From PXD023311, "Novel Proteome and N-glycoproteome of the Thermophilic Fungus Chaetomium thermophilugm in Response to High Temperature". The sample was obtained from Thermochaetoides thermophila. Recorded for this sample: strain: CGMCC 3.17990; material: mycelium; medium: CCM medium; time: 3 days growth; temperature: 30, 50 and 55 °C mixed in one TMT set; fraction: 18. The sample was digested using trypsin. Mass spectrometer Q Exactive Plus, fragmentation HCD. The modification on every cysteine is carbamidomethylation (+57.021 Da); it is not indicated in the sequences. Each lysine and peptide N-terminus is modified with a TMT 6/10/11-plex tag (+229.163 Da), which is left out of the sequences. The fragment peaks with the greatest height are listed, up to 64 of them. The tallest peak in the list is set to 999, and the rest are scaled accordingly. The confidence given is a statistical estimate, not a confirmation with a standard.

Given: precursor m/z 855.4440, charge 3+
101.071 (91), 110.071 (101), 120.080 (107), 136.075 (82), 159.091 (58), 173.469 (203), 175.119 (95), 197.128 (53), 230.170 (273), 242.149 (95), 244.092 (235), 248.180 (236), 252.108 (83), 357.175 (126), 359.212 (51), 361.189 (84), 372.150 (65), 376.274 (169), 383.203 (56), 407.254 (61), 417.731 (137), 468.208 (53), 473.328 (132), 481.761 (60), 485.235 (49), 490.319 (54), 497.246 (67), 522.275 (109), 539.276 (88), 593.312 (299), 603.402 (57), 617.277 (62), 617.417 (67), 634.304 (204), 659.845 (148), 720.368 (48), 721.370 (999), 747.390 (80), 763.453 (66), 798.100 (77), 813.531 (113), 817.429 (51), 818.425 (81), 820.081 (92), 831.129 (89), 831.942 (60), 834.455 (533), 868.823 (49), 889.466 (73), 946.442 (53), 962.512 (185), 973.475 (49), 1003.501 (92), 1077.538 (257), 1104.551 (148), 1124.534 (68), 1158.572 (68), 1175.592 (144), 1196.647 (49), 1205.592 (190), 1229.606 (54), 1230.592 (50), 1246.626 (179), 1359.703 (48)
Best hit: EYAQLQDQLAATNAAIHNHNL 90%
PTMs: only the fixed ones | Calculated monoisotopic mass: 2563.2982 Da | Share of listed intensity explained: 66% | Bond coverage: 18 of 20 | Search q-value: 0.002 | Taxon: Chaetomium thermophilum | Observed mass: 2563.310 Da | Termini: one end was not made by the enzyme | Order not shown by the fragments: H19-L21
Peaks accounted for:
101.071 imm. Q
110.071 imm. H
136.075 imm. Y
230.170 cleaved tag
242.149 internal-QL
244.092 internal-QD
252.108 internal-HN
357.175 internal-LQD
359.212 b1
372.150 internal-QDQ
383.203 y3
485.235 internal-QLQD
497.246 y4
522.275 b2
593.312 b3
617.277 y5-NH3
634.304 y5
721.370 b4
747.390 y6
817.429 b5-NH3
818.425 y7
834.455 b5
889.466 y8
962.512 b6
1003.501 y9
1077.538 b7
1104.551 y10
1158.572 y11-NH3
1175.592 y11
1205.592 b8
1229.606 y12-NH3
1246.626 y12
1359.703 y13